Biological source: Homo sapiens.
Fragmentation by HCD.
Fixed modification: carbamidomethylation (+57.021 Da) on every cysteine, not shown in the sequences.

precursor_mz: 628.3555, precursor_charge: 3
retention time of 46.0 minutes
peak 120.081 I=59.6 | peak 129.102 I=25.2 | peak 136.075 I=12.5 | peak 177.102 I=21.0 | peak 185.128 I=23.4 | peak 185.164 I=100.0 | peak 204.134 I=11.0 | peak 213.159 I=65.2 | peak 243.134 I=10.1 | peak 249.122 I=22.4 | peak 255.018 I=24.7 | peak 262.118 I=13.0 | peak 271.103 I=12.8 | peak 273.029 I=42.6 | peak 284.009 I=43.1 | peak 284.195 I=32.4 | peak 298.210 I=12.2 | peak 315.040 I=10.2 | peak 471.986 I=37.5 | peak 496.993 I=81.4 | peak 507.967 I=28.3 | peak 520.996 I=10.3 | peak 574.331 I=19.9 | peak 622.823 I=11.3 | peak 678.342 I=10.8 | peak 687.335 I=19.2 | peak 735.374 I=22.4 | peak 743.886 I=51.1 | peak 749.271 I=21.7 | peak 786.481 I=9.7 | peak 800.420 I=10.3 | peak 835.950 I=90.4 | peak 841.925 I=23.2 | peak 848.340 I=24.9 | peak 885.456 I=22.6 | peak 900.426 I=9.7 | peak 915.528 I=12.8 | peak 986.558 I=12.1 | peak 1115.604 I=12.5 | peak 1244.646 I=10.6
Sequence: LVALLEEEAEVIN(+0.98)QKLA
ID confidence: 50%
Other candidates: LVALLEEEAEVINQ(+0.98)KLA, probability 40%
From protein: Bcl-2-like protein 12 (BCL2L12, Q9HB09)
Protein's organism: Homo sapiens
Precursor neutral mass: 1882.045 Da
Identified fragments (best match):
  185.128 y2-H2O+
  185.164 a2+
  213.159 b2+
  243.134 internal-LE
  284.195 b3+
  622.823 y11++
  678.342 y12-H2O++
  687.335 y12++
  735.374 y13-NH3++
  743.886 y13++
  786.481 y7+
  800.420 y14++
  835.950 y15++
  915.528 y8+
  986.558 y9+
  1115.604 y10+
  1244.646 y11+